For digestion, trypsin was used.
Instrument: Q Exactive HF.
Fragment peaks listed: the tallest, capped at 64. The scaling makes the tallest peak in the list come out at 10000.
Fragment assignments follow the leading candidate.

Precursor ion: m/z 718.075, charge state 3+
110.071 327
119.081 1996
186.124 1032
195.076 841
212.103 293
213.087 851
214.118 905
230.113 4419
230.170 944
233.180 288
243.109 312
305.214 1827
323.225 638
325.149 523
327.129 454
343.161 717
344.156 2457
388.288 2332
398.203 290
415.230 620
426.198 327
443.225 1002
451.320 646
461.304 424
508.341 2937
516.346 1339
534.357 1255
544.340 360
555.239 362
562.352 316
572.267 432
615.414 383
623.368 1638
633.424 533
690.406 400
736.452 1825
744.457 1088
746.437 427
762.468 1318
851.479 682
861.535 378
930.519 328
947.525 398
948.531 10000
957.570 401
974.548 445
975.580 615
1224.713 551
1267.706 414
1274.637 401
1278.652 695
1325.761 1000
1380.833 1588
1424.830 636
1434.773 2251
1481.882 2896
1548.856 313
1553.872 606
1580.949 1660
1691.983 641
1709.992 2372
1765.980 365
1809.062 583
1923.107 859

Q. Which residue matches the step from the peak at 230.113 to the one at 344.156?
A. They sit 114.043 apart, and that matches asparagine (N) (residue mass 114.043).

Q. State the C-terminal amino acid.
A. Lysine, written K.

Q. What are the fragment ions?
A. 451.320 (y1 +K[TMTpro]), 508.341 (y2 +G), 623.368 (y3 +D), 736.452 (y4 +I), 851.479 (y5 +D), 948.531 (y6 +P), 1380.833 (y7 +K[TMTpro]), 1481.882 (y8 +T), 1580.949 (y9 +V), 1709.992 (y10 +E), 1809.062 (y11 +V), 1923.107 (y12 +N), 230.113 (b2 +TQ), 344.156 (b3 +N), 443.225 (b4 +V), 572.267 (b5 +E), 930.519 (y6-18), 1691.983 (y10-18), 212.103 (b2-18), 213.087 (b2-17), 327.129 (b3-17), 426.198 (b4-17), 555.239 (b5-17), 415.230 (a4), 186.124 (internal NV-28), 214.118 (internal NV), 243.109 (internal QN), 325.149 (internal NVE-18), 343.161 (internal NVE), 516.346 (internal TK[TMTpro]-18), 534.357 (internal TK[TMTpro]), 615.414 (internal VTK[TMTpro]-18), 633.424 (internal VTK[TMTpro]), 746.437 (internal TK[TMTpro]PD), 762.468 (internal EVTK[TMTpro]), 305.214 (whole tag)

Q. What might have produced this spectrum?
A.
#1 TQNVEVTK[TMTpro]PDIDGK[TMTpro]: very strong

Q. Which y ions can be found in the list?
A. y1, y2, y3, y4, y5, y6, y7, y8, y9, y10, y11 and y12.